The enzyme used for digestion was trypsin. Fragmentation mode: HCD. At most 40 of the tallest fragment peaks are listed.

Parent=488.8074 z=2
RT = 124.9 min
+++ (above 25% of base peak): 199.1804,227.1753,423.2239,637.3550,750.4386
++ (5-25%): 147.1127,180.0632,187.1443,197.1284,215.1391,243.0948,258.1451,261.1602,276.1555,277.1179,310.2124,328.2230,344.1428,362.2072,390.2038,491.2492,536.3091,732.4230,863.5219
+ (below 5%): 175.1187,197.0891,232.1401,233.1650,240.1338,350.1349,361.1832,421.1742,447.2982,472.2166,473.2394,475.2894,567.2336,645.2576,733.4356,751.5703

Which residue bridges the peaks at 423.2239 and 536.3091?
The spacing of 113.0852 matches leucine or isoleucine (L/I), whose residue mass is 113.0841.

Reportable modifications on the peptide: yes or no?
Nope.

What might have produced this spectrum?
* LLLTLFEK, 99%

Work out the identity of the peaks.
{"a2": 199.1804, "y6": 750.4386, "y5": 637.3550, "y3": 423.2239, "b2": 227.1753, "internal LLT-H2O": 310.2124, "y4": 536.3091, "y7": 863.5219, "y2-H2O": 258.1451, "y2": 276.1555, "internal LT": 215.1391, "internal FE": 277.1179, "y6-H2O": 732.4230, "y1": 147.1127, "internal LLT": 328.2230, "internal LT-CO": 187.1443, "internal LFE": 390.2038, "internal LF": 261.1602, "internal TLF": 362.2072, "internal TLFE": 491.2492, "internal LT-H2O": 197.1284, "internal LF-CO": 233.1650, "internal LTLF": 475.2894}